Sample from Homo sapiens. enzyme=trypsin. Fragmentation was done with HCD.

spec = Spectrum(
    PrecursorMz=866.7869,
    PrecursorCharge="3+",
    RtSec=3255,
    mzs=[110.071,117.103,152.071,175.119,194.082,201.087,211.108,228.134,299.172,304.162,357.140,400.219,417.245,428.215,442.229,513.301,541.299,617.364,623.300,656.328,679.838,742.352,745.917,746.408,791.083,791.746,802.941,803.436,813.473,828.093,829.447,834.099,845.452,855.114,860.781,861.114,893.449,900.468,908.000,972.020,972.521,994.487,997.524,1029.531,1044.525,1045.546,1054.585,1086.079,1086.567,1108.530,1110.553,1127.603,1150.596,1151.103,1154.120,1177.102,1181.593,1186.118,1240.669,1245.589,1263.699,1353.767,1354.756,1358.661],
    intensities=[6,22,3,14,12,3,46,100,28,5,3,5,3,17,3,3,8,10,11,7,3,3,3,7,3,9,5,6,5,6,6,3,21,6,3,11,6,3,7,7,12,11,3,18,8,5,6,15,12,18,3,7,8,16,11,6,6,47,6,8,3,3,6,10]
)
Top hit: VQAELDETKIILHNTM[+15.9949]ESLLER
Estimated probability: 99%
Modified residues: oxidation on M16
Calculated monoisotopic mass: 2597.3371 Da
Precursor mass error: +0.7 ppm
Matched intensity: 81%
Precursor neutral mass: 2597.339 Da
Fragment assignments:
110.07 immonium H
175.12 y1
201.09 int. AE
211.11 b2-NH3
228.13 b2
299.17 b3
304.16 y2
400.22 y3-NH3
417.25 y3
428.22 b4
442.23 int. QAEL
513.30 y4-NH3
541.30 b5
617.36 y5
623.30 y10(2+)
656.33 b6
679.84 y11(2+)
745.92 b13(2+)
746.41 y6
791.08 y20(3+)
802.94 b14(2+)
803.44 b14(2+)+i
829.45 y7-CH4SO
845.45 parent-CH4SO(3+)
860.78 parent-H2O(3+)
861.11 parent-NH3(3+)
893.45 y7
972.02 y16(2+)
972.52 y16(2+)+i
994.49 y8
1029.53 y17(2+)
1086.08 y18(2+)
1108.53 y9
1127.60 b10
1150.60 y19(2+)
1151.10 y19(2+)+i
1154.12 y20-CH4SO(2+)
1177.10 y20-H2O(2+)
1181.59 y10-CH4SO
1186.12 y20(2+)
1240.67 b11
1245.59 y10
1353.77 b12
1358.66 y11